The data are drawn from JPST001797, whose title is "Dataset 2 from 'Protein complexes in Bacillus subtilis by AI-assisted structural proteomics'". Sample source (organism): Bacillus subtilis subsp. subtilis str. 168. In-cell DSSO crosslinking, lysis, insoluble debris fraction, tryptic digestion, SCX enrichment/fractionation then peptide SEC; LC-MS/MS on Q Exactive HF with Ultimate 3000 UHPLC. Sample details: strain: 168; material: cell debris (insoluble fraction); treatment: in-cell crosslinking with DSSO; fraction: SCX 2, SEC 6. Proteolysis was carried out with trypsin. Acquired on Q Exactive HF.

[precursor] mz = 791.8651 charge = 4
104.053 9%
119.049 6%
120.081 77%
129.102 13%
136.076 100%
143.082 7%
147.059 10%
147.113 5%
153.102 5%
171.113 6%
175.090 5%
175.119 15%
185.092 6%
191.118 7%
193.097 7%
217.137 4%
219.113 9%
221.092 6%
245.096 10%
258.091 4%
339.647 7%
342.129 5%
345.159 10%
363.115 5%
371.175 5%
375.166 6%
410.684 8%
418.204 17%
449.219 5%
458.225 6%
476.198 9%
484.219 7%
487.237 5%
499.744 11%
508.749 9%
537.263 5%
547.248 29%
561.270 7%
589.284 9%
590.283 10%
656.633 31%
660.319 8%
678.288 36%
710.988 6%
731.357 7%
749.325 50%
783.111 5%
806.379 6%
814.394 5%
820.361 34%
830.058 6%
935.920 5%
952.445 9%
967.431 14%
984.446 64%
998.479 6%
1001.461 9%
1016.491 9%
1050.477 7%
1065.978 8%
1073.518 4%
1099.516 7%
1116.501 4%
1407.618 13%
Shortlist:
  IGC[+71.0371]MIAATTTYPM[+15.9949]TSKPEDVFAAMENER, 90%
Protein match: Aryl-phospho-beta-D-glucosidase BglH (bglH, P40740)
Residues: 228-255
Fragment annotation:
- M immonium, 104.053
- F immonium, 120.081
- Y immonium, 136.076
- int(AA), 143.082
- b2-H2O, 153.102
- b2, 171.113
- y1, 175.119
- int(FA-CO), 191.118
- int(FA), 219.113
- int(PM[+15.9949]), 245.096
- y5^2, 339.647
- int(PED), 342.129
- b3, 345.159
- int(GC[+71.0371]M), 363.115
- y6^2, 375.166
- y7^2, 410.684
- y3, 418.204
- b4, 476.198
- y8^2, 484.219
- y4, 547.248
- int(PM[+15.9949]TSK), 561.270
- b5, 589.284
- y17^3, 656.633
- b6, 660.319
- y5, 678.288
- y18^3, 710.988
- b7, 731.357
- y6, 749.325
- b8-H2O, 814.394
- y7, 820.361
- y16^2, 935.920
- y17-CH4SO^2, 952.445
- y8, 967.431
- y17^2, 984.446
- b10-H2O, 1016.491
- y18^2, 1065.978
- b20^2, 1099.516
- y19^2, 1116.501
- y12, 1407.618